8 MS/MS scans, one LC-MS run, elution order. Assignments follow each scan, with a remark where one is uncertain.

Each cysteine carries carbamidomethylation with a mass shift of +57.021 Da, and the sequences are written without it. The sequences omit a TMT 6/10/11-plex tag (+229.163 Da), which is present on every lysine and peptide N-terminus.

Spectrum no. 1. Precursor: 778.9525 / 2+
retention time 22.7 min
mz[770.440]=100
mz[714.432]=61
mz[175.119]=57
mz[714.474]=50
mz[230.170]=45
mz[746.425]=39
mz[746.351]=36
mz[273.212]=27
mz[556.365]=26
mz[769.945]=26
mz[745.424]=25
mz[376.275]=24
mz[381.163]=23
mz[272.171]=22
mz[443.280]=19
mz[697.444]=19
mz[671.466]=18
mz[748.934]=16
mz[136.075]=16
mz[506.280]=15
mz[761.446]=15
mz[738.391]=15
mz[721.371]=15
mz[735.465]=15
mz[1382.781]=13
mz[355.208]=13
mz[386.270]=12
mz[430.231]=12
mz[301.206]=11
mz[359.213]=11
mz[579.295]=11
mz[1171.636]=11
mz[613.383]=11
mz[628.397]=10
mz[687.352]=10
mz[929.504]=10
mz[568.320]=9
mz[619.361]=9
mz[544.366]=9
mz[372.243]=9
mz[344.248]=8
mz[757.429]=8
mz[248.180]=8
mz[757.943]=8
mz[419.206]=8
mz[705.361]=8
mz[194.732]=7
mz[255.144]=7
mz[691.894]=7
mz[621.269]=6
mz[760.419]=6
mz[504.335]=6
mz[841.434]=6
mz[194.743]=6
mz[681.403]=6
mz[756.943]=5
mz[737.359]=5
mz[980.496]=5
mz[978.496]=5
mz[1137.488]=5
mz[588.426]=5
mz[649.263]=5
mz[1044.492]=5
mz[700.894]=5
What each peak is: [(175.119, "y1 +R"), (929.504, "y9"), (1171.636, "y11 +IE"), (386.270, "b1 +R"), (628.397, "b3 +IE"), (1382.781, "b11"), (691.894, "b11^2"), (769.945, "p-H2O^2"), (770.440, "p-NH3^2"), (230.170, "intact tag")]
Ranking:
1. RIETAPGVSLER [40%]

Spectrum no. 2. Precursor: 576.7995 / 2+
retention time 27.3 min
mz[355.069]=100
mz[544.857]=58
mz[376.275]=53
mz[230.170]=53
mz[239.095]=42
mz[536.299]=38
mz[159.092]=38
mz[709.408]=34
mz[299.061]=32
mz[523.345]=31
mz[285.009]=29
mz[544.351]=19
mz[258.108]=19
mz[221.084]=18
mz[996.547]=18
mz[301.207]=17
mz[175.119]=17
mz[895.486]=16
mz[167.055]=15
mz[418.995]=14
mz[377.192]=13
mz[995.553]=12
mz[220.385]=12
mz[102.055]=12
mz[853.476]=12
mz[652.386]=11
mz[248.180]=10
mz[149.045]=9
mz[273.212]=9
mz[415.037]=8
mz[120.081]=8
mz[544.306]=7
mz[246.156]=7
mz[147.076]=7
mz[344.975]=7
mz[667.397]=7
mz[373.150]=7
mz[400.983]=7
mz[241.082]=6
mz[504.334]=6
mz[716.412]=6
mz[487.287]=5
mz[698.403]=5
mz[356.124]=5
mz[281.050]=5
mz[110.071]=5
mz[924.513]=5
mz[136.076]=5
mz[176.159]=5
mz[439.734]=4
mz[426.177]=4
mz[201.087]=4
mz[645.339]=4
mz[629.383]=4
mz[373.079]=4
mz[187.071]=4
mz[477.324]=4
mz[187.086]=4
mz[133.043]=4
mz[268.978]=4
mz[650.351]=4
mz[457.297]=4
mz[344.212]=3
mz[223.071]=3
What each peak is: no ion series assigned
Ranking: not identified

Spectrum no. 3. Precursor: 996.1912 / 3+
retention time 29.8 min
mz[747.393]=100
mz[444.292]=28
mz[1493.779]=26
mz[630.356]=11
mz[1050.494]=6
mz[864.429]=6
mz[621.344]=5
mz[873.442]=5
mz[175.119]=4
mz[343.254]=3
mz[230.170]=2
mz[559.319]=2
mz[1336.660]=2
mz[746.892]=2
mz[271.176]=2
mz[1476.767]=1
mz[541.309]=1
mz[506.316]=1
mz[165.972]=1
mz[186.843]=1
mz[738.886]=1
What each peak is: no ion series assigned
Ranking: none found

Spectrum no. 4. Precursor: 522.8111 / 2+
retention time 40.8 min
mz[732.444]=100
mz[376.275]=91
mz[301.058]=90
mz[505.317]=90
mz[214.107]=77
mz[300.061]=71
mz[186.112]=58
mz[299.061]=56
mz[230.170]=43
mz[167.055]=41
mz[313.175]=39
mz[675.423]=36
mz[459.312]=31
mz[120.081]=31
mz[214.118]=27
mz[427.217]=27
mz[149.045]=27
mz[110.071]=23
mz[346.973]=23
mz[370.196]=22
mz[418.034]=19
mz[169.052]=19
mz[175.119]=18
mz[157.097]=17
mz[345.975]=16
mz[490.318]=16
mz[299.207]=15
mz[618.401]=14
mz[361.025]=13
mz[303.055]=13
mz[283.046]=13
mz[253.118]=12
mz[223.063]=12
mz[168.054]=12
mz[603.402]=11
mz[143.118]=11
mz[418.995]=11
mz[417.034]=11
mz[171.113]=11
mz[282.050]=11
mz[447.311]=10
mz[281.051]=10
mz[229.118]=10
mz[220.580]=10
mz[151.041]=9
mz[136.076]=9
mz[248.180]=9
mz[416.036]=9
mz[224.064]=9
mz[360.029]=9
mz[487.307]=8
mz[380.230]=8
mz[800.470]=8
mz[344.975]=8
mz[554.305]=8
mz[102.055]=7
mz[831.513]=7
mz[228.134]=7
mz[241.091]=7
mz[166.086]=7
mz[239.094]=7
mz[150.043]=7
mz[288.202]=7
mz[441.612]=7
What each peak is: no ion series assigned
Ranking: no confident match

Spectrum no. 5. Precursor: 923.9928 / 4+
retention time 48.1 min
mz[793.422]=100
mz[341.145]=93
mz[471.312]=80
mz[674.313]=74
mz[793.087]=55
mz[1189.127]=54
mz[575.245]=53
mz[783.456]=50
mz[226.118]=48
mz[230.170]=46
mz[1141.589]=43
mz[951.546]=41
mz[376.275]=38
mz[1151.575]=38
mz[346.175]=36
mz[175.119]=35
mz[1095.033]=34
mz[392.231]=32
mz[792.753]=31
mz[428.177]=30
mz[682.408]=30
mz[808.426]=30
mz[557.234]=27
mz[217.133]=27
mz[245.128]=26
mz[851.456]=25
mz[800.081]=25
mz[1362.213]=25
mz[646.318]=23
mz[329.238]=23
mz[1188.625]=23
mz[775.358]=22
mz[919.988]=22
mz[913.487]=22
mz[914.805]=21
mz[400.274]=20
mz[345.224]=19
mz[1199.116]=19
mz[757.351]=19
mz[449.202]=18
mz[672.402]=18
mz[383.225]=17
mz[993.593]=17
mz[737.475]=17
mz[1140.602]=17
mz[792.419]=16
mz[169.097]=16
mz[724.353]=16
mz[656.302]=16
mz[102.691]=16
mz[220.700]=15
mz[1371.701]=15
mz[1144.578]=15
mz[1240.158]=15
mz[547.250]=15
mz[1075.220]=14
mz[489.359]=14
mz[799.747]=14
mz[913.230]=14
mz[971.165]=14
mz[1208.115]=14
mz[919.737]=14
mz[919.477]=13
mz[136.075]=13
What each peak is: no ion series assigned
Ranking: none found

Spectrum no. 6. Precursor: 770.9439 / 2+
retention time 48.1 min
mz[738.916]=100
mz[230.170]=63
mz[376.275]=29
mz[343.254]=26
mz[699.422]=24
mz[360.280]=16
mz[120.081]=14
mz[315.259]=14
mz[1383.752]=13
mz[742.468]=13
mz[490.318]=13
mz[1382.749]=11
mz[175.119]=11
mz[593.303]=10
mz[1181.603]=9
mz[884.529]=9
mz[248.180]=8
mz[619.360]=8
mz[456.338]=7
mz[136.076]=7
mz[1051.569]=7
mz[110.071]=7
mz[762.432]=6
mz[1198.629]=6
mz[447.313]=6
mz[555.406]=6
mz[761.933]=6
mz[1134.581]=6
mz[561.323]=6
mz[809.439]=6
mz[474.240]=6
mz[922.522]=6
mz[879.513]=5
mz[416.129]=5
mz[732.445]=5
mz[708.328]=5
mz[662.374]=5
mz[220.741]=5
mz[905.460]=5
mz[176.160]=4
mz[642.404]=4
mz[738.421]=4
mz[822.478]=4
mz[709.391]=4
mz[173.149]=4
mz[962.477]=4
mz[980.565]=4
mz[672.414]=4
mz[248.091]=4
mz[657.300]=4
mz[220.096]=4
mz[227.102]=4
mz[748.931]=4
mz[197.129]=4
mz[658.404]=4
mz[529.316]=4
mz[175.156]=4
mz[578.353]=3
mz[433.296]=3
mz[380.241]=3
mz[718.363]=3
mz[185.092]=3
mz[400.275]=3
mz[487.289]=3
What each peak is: no ion series assigned
Ranking: unidentified

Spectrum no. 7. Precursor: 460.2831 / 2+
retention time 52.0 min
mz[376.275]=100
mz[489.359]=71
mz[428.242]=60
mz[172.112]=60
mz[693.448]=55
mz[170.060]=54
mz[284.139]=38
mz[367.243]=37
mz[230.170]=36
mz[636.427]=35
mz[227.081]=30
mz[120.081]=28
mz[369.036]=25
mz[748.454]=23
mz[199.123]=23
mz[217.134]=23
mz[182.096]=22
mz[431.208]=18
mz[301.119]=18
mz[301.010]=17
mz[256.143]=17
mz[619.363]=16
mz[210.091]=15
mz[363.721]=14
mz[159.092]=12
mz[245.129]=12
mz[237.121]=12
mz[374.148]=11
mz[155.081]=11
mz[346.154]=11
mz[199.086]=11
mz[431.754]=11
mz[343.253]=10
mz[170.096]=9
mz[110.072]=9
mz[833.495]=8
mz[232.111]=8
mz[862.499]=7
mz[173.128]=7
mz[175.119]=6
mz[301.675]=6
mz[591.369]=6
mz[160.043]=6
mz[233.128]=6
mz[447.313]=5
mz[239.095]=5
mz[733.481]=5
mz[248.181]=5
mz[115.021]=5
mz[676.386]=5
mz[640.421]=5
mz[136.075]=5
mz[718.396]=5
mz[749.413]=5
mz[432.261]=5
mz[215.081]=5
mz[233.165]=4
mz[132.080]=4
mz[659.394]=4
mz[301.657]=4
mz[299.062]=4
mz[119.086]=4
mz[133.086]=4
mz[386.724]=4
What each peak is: no ion series assigned
Ranking: unknown

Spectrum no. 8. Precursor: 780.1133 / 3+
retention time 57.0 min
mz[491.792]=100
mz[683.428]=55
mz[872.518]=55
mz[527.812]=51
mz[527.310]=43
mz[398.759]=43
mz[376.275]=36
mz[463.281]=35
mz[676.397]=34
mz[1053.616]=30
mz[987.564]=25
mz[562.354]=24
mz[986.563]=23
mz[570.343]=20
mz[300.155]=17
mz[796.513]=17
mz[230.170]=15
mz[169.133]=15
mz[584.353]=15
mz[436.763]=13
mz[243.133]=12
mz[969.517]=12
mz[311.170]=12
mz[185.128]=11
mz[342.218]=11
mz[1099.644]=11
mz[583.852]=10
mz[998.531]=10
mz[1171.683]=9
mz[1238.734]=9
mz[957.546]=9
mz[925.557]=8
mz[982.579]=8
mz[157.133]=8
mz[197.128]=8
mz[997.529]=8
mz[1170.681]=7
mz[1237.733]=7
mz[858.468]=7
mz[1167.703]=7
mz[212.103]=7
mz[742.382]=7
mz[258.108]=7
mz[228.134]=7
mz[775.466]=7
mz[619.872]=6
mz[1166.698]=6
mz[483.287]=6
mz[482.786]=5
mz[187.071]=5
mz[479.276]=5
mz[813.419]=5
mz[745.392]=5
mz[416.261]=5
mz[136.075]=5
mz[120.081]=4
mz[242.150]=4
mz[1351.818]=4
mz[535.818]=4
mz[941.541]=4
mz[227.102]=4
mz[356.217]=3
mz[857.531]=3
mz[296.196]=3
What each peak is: [(416.261, "y4"), (742.382, "y7 +PND"), (813.419, "y8 +A"), (969.517, "y10 +GV"), (745.392, "b5"), (858.468, "b6 +L"), (957.546, "b7 +V"), (342.218, "y3-NH3"), (1351.818, "b11-H2O"), (230.170, "intact tag")]
Ranking:
1. TLDADLVILSVGVAPNDGLAR [70%]

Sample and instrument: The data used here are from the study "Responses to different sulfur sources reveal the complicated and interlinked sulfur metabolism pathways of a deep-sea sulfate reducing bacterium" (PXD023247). Sample source (organism): Oceanidesulfovibrio marinus. Sample details: run type: fraction series; strain: CS1; material: cells. Digestion enzyme: trypsin. Mass spectrometer Q Exactive Plus, fragmentation HCD.